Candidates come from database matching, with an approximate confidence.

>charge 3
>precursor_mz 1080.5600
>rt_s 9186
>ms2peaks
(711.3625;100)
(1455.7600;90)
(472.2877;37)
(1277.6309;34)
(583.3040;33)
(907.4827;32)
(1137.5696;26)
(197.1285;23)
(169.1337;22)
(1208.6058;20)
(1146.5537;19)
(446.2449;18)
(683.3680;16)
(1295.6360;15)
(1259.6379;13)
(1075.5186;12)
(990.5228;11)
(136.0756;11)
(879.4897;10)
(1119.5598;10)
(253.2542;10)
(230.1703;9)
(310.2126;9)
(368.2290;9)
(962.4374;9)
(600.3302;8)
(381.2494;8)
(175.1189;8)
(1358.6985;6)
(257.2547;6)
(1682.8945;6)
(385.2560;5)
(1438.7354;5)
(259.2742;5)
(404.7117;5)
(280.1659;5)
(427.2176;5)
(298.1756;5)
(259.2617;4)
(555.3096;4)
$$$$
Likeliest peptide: (tmt)-TDHQPVTEASYVNIPVIALC(cam)NTDSPLR [confident]
Molecular formula: C138[13C]4H228N37[15N]O46S; Mass error: +2.7 ppm; Intensity explained: 95%; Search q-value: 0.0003; Protein: Small ribosomal subunit protein uS2 (MGAL_10B014739, A0A8B6EKC0); Organism: Mytilus galloprovincialis; Order not fixed by the main ion series: T1-D2, T7-E8, Y11-V12, N13-I14, C20-D23, P25-L26
Assigned peaks:
  136.0756 Y immonium
  169.1337 internal PV-CO
  175.1189 y1
  197.1285 internal PV
  230.1703 whole tag
  280.1659 internal PVT-H2O
  298.1756 internal PVT
  310.2126 internal IPV
  368.2290 y3-NH3
  381.2494 internal PVIA
  385.2560 y3
  404.7117 b5++
  427.2176 internal PVTE
  446.2449 b2
  472.2877 y4
  555.3096 a3
  583.3040 b3
  683.3680 a4
  711.3625 b4
  879.4897 a6
  907.4827 b6
  962.4374 y8
  990.5228 b7-H2O
  1075.5186 y9
  1119.5598 b8-H2O
  1137.5696 b8
  1146.5537 y10
  1208.6058 b9
  1259.6379 y11
  1277.6309 b10-H2O
  1295.6360 b10
  1358.6985 y12
  1438.7354 y13-NH3
  1455.7600 y13
  1682.8945 y15

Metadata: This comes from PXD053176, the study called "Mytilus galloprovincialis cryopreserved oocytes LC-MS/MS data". The biological material was derived from Mytilus galloprovincialis. Enzymatic digestion was performed using trypsin. Which instrument? LTQ Orbitrap Elite.